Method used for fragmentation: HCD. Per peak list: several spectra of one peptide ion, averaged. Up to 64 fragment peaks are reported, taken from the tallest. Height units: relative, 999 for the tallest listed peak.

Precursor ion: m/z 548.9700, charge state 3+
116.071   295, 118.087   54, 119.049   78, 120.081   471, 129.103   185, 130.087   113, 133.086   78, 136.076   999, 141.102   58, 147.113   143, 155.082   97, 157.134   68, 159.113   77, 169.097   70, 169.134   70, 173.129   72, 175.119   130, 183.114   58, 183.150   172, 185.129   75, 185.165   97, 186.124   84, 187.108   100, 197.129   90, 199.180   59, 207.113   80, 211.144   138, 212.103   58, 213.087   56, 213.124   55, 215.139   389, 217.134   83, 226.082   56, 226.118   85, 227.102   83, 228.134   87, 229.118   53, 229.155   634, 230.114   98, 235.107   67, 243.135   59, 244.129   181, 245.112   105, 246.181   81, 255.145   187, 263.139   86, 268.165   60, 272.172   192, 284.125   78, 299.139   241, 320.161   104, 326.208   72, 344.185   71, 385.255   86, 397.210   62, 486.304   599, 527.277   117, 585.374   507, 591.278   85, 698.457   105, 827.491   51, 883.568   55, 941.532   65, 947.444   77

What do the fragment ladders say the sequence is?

For the precursor at m/z 548.9700 in charge state 3+, the neutral mass is 1643.888 Da.

y ladder, read from the C-terminal end, beginning with water plus a proton (19.018):
y1 175.119: +156.101 = R
y2 272.172: +97.053 = P
y3 385.255: +113.083 = L/I
y4 486.304: +101.049 = T
y5 585.374: +99.070 = V
y6 698.457: +113.083 = L/I
y7 827.491: +129.034 = E
y8 941.532: +114.041 = N
Difference between MH+ and the last y ion: 703.36 = a gap of unknown composition

b ladder from the N-terminus, baseline proton = 1.007:
b2 235.107: +234.100 = a gap consistent with A + Y, or F + S, or H + P
b(n) 591.278: +356.171 = a gap of unknown composition
b(n) 947.444: +356.166 = a gap of unknown composition

Given the precursor mass, the b ion at 591.278 and the y ion at 941.532 break bonds that are 113.09 apart: L/I

From these steps alone: [gap 234.100][gap 356.171]LNELVTLPR. I and L are not distinguished.

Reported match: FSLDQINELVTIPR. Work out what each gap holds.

Gap 234.100 -> FS (234.100)
Gap 356.171 -> LDQ (356.170)
Whole peptide: calculated 1643.888 Da, measured 1643.888.

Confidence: 0.99
Fragment ions:
120.081,Imm-F
175.119,y1
207.113,a2
235.107,b2
255.145,y2-NH3
272.172,y2
385.255,y3
486.304,y4
585.374,y5
591.278,b5
698.457,y6
827.491,y7
941.532,y8
947.444,b8